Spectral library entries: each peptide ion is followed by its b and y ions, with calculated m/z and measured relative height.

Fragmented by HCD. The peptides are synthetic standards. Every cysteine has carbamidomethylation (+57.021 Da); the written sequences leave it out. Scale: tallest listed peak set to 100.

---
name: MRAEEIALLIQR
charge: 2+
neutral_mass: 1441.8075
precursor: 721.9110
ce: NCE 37
mz_values: [175.119, 288.149, 303.178, 359.186, 401.200, 416.262, 457.742, 488.229, 529.346, 617.271, 642.430, 656.391, 713.467, 730.355, 801.392, 826.551, 914.476, 955.594, 1027.560, 1084.636, 1140.645, 1155.673, 1268.703]
intensity_values: [93, 30, 17, 4, 12, 15, 5, 21, 20, 32, 24, 7, 56, 16, 71, 55, 100, 49, 86, 33, 32, 97, 21]
assignment: ["y1", "b2", "y2", "b3", "b7²⁺", "y3", "b8²⁺", "b4", "y4", "b5", "y5", "y11²⁺", "y6", "b6", "b7", "y7", "b8", "y8", "b9", "y9", "b10", "y10", "b11"]

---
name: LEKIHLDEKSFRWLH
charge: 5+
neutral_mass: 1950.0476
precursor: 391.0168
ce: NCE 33
mz_values: [156.077, 243.134, 269.161, 306.174, 311.190, 325.184, 368.198, 371.229, 379.708, 406.540, 423.224, 425.245, 444.235, 455.240, 487.272, 489.921, 527.616, 551.793, 570.314, 597.330, 609.307, 611.341, 621.372, 665.849, 734.378, 758.410, 845.442, 973.537, 1217.606]
intensity_values: [100, 4, 7, 2, 1, 1, 2, 2, 7, 1, 32, 6, 4, 3, 10, 17, 3, 6, 1, 1, 9, 3, 4, 8, 2, 4, 12, 2, 1]
assignment: ["y1", "b2", "y2", "y4²⁺", "b5²⁺", "y7³⁺", "y8³⁺", "b3", "y5²⁺", "y9³⁺", "y6²⁺", "b7²⁺", "y10³⁺", "y3", "y7²⁺", "y11³⁺", "y12³⁺", "y8²⁺", "y13³⁺", "b10²⁺", "y9²⁺", "y4", "b5", "y10²⁺", "y11²⁺", "y5", "y6", "y7", "y9"]

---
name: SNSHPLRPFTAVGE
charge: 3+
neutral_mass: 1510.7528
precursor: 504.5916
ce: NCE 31
mz_values: [148.060, 202.082, 205.082, 289.114, 304.150, 396.709, 426.173, 445.236, 518.770, 523.226, 569.294, 604.812, 636.310, 654.346, 682.857, 792.411, 1036.532, 1086.594, 1137.580, 1208.617]
intensity_values: [45, 5, 62, 1, 2, 3, 19, 1, 6, 1, 43, 100, 2, 18, 16, 6, 1, 1, 2, 18]
assignment: ["y1", "b2", "y2", "b3", "y3", "b7²⁺", "b4", "b8²⁺", "b9²⁺", "b5", "b10²⁺", "b11²⁺", "b6", "b12²⁺", "b13²⁺", "b7", "b9", "y10", "b10", "b11"]

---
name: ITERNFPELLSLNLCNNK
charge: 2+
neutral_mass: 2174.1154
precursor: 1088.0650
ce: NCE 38
mz_values: [147.113, 261.156, 375.199, 500.283, 535.229, 550.790, 614.326, 648.313, 761.394, 762.356, 875.440, 962.472, 987.489, 1100.573, 1213.658, 1300.690, 1317.683, 1413.774, 1414.736, 1527.817]
intensity_values: [23, 38, 45, 18, 32, 9, 26, 16, 38, 17, 9, 13, 100, 40, 18, 23, 7, 9, 11, 26]
assignment: ["y1", "y2", "y3", "b4", "y4", "b9²⁺", "b5", "y5", "b6", "y6", "y7", "y8", "b8", "b9", "b10", "b11", "y11", "b12", "y12", "b13"]

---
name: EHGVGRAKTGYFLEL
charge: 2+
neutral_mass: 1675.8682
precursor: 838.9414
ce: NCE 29
mz_values: [132.102, 267.109, 324.130, 423.199, 652.331, 708.873, 773.394, 774.420, 835.453, 1156.586, 1254.684, 1410.774, 1416.738]
intensity_values: [5, 79, 22, 12, 48, 86, 100, 32, 18, 19, 14, 37, 16]
assignment: ["y1", "b2", "b3", "b4", "b12²⁺", "b13²⁺", "b14²⁺", "y14²⁺", "b8", "b11", "y11", "y13", "b13"]

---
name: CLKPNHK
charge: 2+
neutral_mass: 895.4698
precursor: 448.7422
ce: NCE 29
mz_values: [147.113, 274.122, 284.172, 375.689, 495.267, 623.362, 750.372]
intensity_values: [88, 51, 15, 15, 100, 57, 14]
assignment: ["y1", "b2", "y2", "b6²⁺", "y4", "y5", "b6"]

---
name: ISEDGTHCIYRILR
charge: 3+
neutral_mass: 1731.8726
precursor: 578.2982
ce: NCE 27
mz_values: [175.119, 201.123, 445.193, 497.287, 565.816, 616.340, 644.851, 702.364, 766.886, 779.888, 810.402]
intensity_values: [6, 11, 2, 4, 6, 3, 30, 29, 52, 1, 100]
assignment: ["y1", "b2", "b4", "y7²⁺", "y8²⁺", "y9²⁺", "y10²⁺", "y11²⁺", "y12²⁺", "b13²⁺", "y13²⁺"]

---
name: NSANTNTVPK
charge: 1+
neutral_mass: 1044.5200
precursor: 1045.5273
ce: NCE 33
mz_values: [244.166, 273.119, 387.162, 444.282, 488.210, 703.301, 802.369]
intensity_values: [100, 19, 25, 29, 52, 63, 41]
assignment: ["y2", "b3", "b4", "y4", "b5", "b7", "b8"]